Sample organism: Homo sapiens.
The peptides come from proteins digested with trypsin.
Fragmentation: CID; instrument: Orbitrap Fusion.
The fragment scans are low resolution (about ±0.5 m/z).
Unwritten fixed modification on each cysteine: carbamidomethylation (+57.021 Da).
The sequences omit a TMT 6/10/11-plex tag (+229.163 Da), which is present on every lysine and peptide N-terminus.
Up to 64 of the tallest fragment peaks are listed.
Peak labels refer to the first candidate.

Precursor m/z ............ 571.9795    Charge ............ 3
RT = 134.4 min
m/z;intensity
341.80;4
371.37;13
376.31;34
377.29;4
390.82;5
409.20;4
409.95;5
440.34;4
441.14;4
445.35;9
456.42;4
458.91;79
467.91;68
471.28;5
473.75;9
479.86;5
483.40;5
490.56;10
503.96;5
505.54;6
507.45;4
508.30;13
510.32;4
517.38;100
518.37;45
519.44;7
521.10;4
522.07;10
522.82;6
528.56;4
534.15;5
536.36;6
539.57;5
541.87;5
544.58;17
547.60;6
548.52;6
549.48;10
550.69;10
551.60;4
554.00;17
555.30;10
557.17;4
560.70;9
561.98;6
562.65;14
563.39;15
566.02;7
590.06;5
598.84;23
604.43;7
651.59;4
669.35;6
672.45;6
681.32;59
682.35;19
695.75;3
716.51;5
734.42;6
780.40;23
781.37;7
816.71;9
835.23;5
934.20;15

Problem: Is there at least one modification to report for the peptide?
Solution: Yes (oxidation on M1).

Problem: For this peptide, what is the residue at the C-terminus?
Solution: It is arginine (R).

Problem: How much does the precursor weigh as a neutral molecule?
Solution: 1712.917 Da, obtained as 3 × (m/z − 1.00728).

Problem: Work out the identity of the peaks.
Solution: 517.38 (b7++), 458.91 (b6-H2O++), 467.91 (b6++), 681.32 (y5+), 598.84 (b8++), 780.40 (y6+), 682.35 (y5+ 13C), 563.39 (y9-H2O++), 508.30 (b7-H2O++), 371.37 (y3+), 490.56 (y8++), 781.37 (y6+ 13C), 734.42 (b4+), 669.35 (y11++), 390.82 (y6++), 440.34 (y7++)

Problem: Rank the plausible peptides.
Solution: M[Oxidation]PPYTVVYFPVR - 99%

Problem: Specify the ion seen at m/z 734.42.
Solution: The ion b4+ gives the peak at m/z 734.42; it corresponds to the first 4 residues (MPPY), charge 1+.

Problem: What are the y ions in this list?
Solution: y3, y5, y6, y7, y8 and y11.

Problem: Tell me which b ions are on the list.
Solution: b4, b6, b7 and b8.

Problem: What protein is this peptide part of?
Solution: Glutathione S-transferase P (GSTP1, P09211), residues 1 to 12.